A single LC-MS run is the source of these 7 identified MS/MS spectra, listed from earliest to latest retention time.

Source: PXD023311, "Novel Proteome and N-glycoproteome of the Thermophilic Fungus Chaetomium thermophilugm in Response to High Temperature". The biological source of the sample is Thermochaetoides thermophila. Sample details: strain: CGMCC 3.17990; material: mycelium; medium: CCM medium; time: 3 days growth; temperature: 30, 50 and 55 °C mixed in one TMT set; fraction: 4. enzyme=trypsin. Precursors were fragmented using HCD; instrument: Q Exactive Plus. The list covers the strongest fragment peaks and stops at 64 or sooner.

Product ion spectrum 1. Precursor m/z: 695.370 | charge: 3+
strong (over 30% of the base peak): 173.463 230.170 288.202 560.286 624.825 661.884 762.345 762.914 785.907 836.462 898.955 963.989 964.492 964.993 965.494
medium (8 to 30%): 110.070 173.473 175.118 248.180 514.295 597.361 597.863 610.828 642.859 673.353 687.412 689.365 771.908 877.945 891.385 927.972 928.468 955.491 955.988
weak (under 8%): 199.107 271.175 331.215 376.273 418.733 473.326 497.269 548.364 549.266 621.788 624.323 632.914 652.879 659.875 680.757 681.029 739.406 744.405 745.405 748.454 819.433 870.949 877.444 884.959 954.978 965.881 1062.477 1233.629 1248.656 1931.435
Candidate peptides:
1) (tmt)-TNDSDEK(tmt)PPQPEIR - 99%
Calculated monoisotopic mass: 2083.0951 Da; Source protein: Oxidation resistance protein 1 (CTHT_0048460, G0SB07); Precursor neutral mass: 2083.088 Da
What each peak is:
175.118,y1
230.170,tag ion
271.175,y2-17
288.202,y2
331.215,b1
418.733,y7^2
497.269,y4-17
514.295,y4
549.266,int PPQPE
560.286,b3
597.361,y8^2
597.863,y8^2 iso1
624.825,b7^2
652.879,y9-18^2
661.884,y9^2
673.353,b8^2
689.365,precursor-18^3
739.406,y6
762.345,b5
762.914,y11^2
785.907,b10^2
819.433,y7-17
836.462,y7
877.444,y13^2
877.945,y13^2 iso1
891.385,b6
898.955,b12^2
955.491,b13^2
955.988,b13^2 iso1
1248.656,b7

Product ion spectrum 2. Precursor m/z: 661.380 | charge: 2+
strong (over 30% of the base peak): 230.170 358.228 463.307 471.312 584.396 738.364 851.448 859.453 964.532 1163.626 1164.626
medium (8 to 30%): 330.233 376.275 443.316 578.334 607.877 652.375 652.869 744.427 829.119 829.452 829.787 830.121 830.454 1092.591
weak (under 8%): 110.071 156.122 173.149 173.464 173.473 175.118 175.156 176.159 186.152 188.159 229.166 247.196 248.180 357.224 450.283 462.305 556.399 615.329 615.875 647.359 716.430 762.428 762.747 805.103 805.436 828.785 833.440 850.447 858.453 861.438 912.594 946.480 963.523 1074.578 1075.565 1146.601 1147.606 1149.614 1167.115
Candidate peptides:
1) (tmt)-QIIC(cam)DSK(tmt) - 99%
Calculated monoisotopic mass: 1320.7477 Da; Source protein: DM2 domain-containing protein (CTHT_0000310, G0RXT4); Precursor neutral mass: 1320.745 Da
What each peak is:
230.170,tag ion
330.233,a1
358.228,b1
376.275,y1
443.316,a2
463.307,y2
471.312,b2
556.399,a3
578.334,y3
584.396,b3
652.375,precursor-18^2
652.869,precursor-17^2
716.430,a4
738.364,y4
744.427,b4
833.440,y5-18
851.448,y5
859.453,b5
946.480,b6
964.532,y6

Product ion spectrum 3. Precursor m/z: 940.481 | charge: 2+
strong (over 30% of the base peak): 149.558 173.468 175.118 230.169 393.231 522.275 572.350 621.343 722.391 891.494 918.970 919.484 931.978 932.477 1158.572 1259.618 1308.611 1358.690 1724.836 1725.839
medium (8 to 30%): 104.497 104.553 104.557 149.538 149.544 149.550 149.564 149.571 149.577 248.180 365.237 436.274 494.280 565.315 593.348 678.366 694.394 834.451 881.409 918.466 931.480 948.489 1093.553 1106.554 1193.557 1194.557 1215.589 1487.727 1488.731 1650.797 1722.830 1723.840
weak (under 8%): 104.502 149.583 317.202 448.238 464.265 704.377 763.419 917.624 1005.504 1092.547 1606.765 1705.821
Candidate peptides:
1) (tmt)-YEVTPEGTSDQVAVR - 99%
Calculated monoisotopic mass: 1878.9526 Da; Source protein: Glycogen debranching enzyme (CTHT_0056040, G0SC60); Precursor neutral mass: 1878.947 Da
What each peak is:
175.118,y1
230.169,tag ion
365.237,a1
393.231,b1
494.280,a2
522.275,b2
572.350,y5
593.348,a3
621.343,b3
694.394,a4
704.377,b4-18
722.391,b4
931.480,precursor-18^2
931.978,precursor-18^2 iso1
932.477,y9
948.489,b6
1005.504,b7
1106.554,b8
1158.572,y11
1259.618,y12
1308.611,b10
1358.690,y13
1487.727,y14
1488.731,y14 iso1
1606.765,b13

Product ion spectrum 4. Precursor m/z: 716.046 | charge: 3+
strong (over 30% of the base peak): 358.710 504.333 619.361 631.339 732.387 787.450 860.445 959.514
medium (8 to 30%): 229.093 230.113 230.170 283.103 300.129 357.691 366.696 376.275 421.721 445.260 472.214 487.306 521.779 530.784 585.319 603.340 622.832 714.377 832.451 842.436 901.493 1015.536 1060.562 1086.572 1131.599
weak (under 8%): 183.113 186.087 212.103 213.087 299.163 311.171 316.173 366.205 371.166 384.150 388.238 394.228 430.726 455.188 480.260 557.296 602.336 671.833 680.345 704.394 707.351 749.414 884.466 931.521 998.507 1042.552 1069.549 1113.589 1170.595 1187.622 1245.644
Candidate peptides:
1) (tmt)-SAGWTQVTANNAPDQK(tmt) - 99%
Calculated monoisotopic mass: 2145.1220 Da; Source protein: Cellobiose dehydrogenase-like protein (CTHT_0022390, G0S434); Precursor neutral mass: 2145.116 Da
What each peak is:
186.087,int AN
212.103,int TQ-18
213.087,int PD
229.093,int NN
230.113,int TQ
230.170,tag ion
300.129,int ANN
358.710,y4^2
371.166,int ANNA
376.275,y1
388.238,b2
394.228,y5^2
445.260,b3
487.306,y2-17
504.333,y2
602.336,y3-17
603.340,a4
619.361,y3
631.339,b4
704.394,a5
714.377,b5-18
732.387,b5
787.450,y5
832.451,a6
842.436,b6-18
860.445,b6
884.466,y6-17
901.493,y6
931.521,a7
959.514,b7
998.507,y7-17
1015.536,y7
1042.552,b8-18
1060.562,b8
1069.549,y8-17
1086.572,y8
1113.589,b9-18
1131.599,b9
1170.595,y9-17
1187.622,y9
1245.644,b10

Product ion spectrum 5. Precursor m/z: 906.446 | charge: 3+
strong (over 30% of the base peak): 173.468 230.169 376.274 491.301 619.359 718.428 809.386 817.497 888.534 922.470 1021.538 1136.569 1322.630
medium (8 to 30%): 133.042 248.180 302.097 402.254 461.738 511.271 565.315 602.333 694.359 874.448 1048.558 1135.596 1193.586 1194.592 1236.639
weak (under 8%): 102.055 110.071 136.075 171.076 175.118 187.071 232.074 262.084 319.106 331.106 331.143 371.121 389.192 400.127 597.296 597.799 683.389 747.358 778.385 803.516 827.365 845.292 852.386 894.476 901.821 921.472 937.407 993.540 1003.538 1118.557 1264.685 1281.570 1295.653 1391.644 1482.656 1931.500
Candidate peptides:
1) (tmt)-ATYEDLVNGEC(cam)TSC(cam)AVVQDK(tmt) - 99%
Calculated monoisotopic mass: 2716.3090 Da; Source protein: DUF1996 domain-containing protein (CTHT_0065220, G0SG66); Precursor neutral mass: 2716.316 Da
What each peak is:
102.055,immonium E
133.042,immonium C(cam)
136.075,immonium Y
187.071,int GE
230.169,tag ion
232.074,int C(cam)A
262.084,int C(cam)T
319.106,int SC(cam)A
331.143,int C(cam)AV
376.274,y1
402.254,b2
491.301,y2
565.315,b3
602.333,y3-17
619.359,y3
694.359,b4
718.428,y4
809.386,b5
817.497,y5
888.534,y6
894.476,a6
922.470,b6
993.540,a7
1021.538,b7
1048.558,y7
1118.557,b8-17
1236.639,y9

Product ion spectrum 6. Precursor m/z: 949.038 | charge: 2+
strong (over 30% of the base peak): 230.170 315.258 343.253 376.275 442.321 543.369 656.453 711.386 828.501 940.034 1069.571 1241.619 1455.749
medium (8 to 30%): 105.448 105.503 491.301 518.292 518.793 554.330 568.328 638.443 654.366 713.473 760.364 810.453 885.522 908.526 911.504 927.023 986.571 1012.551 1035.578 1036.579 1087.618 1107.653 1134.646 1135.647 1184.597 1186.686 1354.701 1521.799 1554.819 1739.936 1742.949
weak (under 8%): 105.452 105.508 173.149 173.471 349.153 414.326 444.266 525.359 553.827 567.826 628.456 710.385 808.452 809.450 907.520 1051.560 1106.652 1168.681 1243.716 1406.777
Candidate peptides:
1) (tmt)-IVTLGDGTTVGYDK(tmt) - 99%
Calculated monoisotopic mass: 1896.0610 Da; Source protein: UDP-galactopyranose mutase-like protein (CTHT_0002740, G0RZF1); Precursor neutral mass: 1896.061 Da
What each peak is:
230.170,tag ion
315.258,a1
343.253,b1
376.275,y1
414.326,a2
442.321,b2
491.301,y2
525.359,b3-18
543.369,b3
628.456,a4
638.443,b4-18
654.366,y3
656.453,b4
711.386,y4
713.473,b5
810.453,y5
828.501,b6
885.522,b7
911.504,y6
940.034,precursor-18^2
986.571,b8
1012.551,y7
1051.560,y8-18
1069.571,y8
1087.618,b9
1168.681,b10-18
1184.597,y9
1186.686,b10
1241.619,y10
1243.716,b11
1354.701,y11
1406.777,b12
1455.749,y12
1521.799,b13
1554.819,y13

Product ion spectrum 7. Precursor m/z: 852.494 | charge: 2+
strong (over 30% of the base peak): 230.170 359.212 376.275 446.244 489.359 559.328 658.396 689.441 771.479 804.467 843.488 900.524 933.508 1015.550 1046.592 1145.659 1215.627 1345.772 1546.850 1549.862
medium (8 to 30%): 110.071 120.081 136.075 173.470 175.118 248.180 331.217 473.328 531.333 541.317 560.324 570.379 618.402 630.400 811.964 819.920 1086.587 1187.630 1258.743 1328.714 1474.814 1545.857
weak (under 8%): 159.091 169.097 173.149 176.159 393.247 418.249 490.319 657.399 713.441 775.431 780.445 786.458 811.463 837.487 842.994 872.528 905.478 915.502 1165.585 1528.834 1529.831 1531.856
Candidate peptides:
1) (tmt)-ESIVLEDAEIK(tmt) - 99%
Calculated monoisotopic mass: 1702.9759 Da; Source protein: Mannose-1-phosphate guanyltransferase (CTHT_0063970, G0SEJ5); Precursor neutral mass: 1702.973 Da
What each peak is:
230.170,tag ion
331.217,a1
359.212,b1
376.275,y1
418.249,a2
446.244,b2
489.359,y2
531.333,a3
541.317,b3-18
559.328,b3
618.402,y3
630.400,a4
658.396,b4
689.441,y4
771.479,b5
786.458,y5-18
804.467,y5
843.488,precursor-18^2
872.528,a6
900.524,b6
915.502,y6-18
933.508,y6
1015.550,b7
1046.592,y7
1086.587,b8
1145.659,y8
1187.630,a9
1215.627,b9
1258.743,y9
1328.714,b10
1345.772,y10